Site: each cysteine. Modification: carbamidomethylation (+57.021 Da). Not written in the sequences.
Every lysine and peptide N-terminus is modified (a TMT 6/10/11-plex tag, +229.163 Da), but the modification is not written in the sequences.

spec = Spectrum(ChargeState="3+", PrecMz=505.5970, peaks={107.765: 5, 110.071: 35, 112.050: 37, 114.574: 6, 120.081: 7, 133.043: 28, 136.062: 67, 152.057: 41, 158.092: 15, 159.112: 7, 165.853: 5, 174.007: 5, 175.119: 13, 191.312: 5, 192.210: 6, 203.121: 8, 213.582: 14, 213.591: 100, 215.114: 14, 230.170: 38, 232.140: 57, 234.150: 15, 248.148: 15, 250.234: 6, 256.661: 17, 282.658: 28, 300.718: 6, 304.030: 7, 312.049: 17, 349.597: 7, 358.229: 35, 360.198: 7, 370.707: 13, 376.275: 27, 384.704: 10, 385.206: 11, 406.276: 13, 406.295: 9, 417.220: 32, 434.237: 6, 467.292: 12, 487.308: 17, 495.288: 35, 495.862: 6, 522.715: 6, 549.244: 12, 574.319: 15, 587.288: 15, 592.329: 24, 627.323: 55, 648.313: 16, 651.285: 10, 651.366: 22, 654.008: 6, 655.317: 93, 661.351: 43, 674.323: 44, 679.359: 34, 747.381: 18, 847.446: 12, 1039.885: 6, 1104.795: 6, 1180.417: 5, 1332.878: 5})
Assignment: GAHCIVVMADGR
Estimated probability: 0.99
Formula: C60[13C]4H108N19[15N]O18S2
Theoretical neutral mass: 1513.7696 Da
Error: -0.3 ppm
Explained intensity: 39%
Bonds covered: 8 of 11
Protein: Mitochondrial potassium channel ATP-binding subunit (ABCB8, Q9NUT2)
Species: Homo sapiens
Observed mass: 1513.769 Da
Residues the ladder does not order: G1-A2, M8-D10
Peak identities: 110.071 = immonium H | 133.043 = immonium C(cam) | 158.092 = y1-NH3 | 175.119 = y1 | 215.114 = y2-NH3 | 230.170 = tag ion | 232.140 = y2 | 248.148 = b3 2+ | 358.229 = b2 | 384.704 = b5 2+ | 434.237 = b6 2+ | 467.292 = a3 | 495.288 = b3 | 549.244 = y5 | 627.323 = a4 | 648.313 = y6 | 655.317 = b4 | 747.381 = y7

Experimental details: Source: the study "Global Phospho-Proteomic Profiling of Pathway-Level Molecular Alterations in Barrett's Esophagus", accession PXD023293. Organism of origin: Homo sapiens. Recorded for this sample: material: esophageal biopsy; multiplexed: Barrett's esophagus, paired adjacent normal and non-Barrett's control biopsies. Proteins were subjected to digestion with trypsin. The mass spectrometer was Q Exactive HF-X. Peaks come from MaxQuant's processed lists, in which most multiply charged fragments are given as 1+.